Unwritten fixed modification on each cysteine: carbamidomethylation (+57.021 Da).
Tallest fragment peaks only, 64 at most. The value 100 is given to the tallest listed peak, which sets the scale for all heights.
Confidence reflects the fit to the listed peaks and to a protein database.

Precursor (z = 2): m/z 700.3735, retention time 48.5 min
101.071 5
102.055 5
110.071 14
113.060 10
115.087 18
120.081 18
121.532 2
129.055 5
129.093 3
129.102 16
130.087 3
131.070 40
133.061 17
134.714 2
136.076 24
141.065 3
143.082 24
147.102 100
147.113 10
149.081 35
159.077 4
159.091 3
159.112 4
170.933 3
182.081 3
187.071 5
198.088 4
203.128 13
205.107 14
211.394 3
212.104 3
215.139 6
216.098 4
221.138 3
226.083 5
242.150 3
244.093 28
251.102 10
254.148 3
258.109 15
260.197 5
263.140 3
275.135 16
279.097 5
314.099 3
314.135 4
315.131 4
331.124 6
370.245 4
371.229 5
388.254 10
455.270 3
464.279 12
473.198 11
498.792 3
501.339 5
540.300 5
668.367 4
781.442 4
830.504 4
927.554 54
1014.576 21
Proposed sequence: AADQSPESLLQLK
Probability correct: 99%
Mods: none
Observed mass: 1398.732 Da
Peptide ends: one end was not made by the enzyme
Peaks accounted for:
147.113	y1 +K
260.197	y2 +L
388.254	y3 +Q
501.339	y4 +L
830.504	y7 +ESL
927.554	y8 +P
464.279	y8²⁺
1014.576	y9 +S
143.082	b2 +AA
258.109	b3 +D
473.198	b5 +QS
129.102	y1-H2O
130.087	y1-NH3
370.245	y3-H2O
371.229	y3-NH3
455.270	y8-H2O²⁺
498.792	y9-H2O²⁺
115.087	a2
314.135	internal-SPE
315.131	internal-ADQ
331.124	internal-DQS
540.300	internal-PESLL
101.071	imm. Q
102.055	imm. E

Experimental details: The proteins underwent trypsin digestion. Instrument for these spectra: Q Exactive HF.